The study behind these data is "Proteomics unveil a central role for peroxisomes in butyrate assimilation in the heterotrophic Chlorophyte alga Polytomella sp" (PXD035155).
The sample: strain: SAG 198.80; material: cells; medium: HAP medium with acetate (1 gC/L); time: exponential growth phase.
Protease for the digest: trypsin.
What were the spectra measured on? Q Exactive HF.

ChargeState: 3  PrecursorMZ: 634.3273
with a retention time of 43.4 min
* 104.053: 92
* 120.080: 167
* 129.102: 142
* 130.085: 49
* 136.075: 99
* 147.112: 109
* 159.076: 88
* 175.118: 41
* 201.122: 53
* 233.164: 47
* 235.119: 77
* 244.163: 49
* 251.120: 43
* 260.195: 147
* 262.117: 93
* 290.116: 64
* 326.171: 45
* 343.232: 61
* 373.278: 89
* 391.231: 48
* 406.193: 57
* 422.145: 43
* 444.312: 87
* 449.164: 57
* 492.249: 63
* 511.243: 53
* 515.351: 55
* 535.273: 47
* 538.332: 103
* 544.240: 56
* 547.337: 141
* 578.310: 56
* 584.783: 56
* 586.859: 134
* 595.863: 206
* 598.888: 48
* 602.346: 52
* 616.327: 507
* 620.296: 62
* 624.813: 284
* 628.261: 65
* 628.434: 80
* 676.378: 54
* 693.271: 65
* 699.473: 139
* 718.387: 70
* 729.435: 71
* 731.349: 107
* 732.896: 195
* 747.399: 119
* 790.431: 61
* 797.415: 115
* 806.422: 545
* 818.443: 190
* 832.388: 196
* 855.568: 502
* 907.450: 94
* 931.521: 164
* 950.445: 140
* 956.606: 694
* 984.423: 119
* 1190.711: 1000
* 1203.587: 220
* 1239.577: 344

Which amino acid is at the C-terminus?
That is lysine (K).

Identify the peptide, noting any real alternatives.
TGMFNC(+57.02)PHTGVALAALLK
Confidence in the match: 0.99

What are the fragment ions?
1190.711 is y12; 956.606 is y10; 806.422 is y15²⁺; 855.568 is y9; 595.863 is y12²⁺; 732.896 is y14²⁺; 120.080 is imm(F); 260.195 is y2; 129.102 is y1-H2O; 547.337 is y11²⁺; 699.473 is y7; 586.859 is y12-H2O²⁺; 797.415 is y15-H2O²⁺; 147.112 is y1; 538.332 is y11-H2O²⁺; 262.117 is a3; 104.053 is imm(M); 373.278 is y3; 159.076 is b2; 444.312 is y4; 628.434 is y6; 235.119 is internal PH; 628.261 is b12-H2O²⁺; 290.116 is b3; 492.249 is internal PHTGV; 515.351 is y5; 130.085 is y1-NH3; 422.145 is internal FNC(+57.02)